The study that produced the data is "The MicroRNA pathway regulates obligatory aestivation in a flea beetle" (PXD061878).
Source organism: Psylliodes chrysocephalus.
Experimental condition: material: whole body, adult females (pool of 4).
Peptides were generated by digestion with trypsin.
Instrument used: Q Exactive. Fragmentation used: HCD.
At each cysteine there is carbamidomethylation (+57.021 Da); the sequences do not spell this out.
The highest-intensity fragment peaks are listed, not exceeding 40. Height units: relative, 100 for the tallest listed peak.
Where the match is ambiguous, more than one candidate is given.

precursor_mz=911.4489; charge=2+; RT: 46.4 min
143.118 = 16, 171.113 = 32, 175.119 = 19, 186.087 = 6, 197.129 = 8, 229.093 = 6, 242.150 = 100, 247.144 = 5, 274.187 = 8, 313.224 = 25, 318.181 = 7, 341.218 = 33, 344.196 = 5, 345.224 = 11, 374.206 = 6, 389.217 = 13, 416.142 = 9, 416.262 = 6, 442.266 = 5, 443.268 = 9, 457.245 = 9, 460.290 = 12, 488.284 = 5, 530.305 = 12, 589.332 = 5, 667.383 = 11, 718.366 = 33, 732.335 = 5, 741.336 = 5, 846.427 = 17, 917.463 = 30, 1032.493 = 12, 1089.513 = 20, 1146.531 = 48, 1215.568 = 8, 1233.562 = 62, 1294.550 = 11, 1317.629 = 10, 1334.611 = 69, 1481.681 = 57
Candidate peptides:
#1 GLAVFTSGGDAQGMNAAVR, 0.99
Formula: C76H124N24O26S
Precursor error: -0.4 ppm
Explained intensity: 86%
Precursor neutral mass: 1820.883 Da
Peak assignments: a2 = 143.12, b2 = 171.11, y1 = 175.12, int(QG) = 186.09, b3 = 242.15, int(VF) = 247.14, y2 = 274.19, a4 = 313.22, int(AVF) = 318.18, b4 = 341.22, y3 = 345.22, y4 = 416.26, a5 = 460.29, b5 = 488.28, y5 = 530.31, b6 = 589.33, y7 = 718.37, y15-H2O 2+ = 732.34, y15 2+ = 741.34, y8 = 846.43, y9 = 917.46, y10 = 1032.49, y11 = 1089.51, y12 = 1146.53, y13 = 1233.56, y14 = 1334.61, y15 = 1481.68